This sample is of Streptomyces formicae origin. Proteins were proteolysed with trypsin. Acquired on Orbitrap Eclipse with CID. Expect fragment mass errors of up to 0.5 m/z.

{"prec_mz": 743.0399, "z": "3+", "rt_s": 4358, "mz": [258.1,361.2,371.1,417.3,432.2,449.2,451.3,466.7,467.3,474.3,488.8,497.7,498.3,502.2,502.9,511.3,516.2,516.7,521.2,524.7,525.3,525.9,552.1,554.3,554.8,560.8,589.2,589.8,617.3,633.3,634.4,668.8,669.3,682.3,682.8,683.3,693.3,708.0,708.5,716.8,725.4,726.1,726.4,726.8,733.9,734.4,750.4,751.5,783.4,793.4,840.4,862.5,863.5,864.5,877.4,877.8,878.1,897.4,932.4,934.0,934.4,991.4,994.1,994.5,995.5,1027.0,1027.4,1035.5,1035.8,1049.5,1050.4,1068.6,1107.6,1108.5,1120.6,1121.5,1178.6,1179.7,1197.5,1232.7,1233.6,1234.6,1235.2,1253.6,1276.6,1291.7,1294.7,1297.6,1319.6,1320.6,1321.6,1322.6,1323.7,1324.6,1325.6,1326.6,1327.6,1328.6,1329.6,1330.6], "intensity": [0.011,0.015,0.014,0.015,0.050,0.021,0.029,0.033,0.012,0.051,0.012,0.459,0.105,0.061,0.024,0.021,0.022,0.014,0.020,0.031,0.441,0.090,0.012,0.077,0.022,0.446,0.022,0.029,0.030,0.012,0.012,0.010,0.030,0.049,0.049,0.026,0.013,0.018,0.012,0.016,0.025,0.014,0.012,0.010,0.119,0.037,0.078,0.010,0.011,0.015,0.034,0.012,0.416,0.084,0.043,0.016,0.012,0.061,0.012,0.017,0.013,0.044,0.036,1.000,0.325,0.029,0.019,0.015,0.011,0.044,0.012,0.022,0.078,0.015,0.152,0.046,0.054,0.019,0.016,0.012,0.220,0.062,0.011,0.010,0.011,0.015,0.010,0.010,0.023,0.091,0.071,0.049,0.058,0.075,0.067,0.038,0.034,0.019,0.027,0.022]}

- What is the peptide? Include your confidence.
  [+304.2071]-TDNDLWALPGGGHDIGER (0.99)

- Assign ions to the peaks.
  474.3 is y4 | 589.2 is y5 | 840.4 is y8 | 897.4 is y9 | 449.2 is y9++ | 994.5 is y10 | 497.7 is y10++ | 1107.6 is y11 | 554.3 is y11++ | 1178.6 is y12 | 589.8 is y12++ | 682.8 is y13++ | 750.4 is b4 | 863.5 is b5 | 1049.5 is b6 | 525.3 is b6++ | 1120.6 is b7 | 560.8 is b7++ | 1233.6 is b8 | 877.4 is b14++ | 1027.0 is b17++ | 751.5 is b4 isotope | 864.5 is b5 isotope | 995.5 is y10 isotope | 1050.4 is b6 isotope | 1108.5 is y11 isotope | 1121.5 is b7 isotope | 1179.7 is y12 isotope | 1234.6 is b8 isotope

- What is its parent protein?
  MutT-like protein (KY5_2559c, A0A291Q7V8), residues 39 to 56.

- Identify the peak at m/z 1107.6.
  That's y11 at m/z 1107.6, in other words the last 11 residues (LPGGGHDIGER), charge 1+.

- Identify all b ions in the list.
  b4, b5, b6, b7, b8, b14 and b17.

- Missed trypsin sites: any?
  Zero missed sites.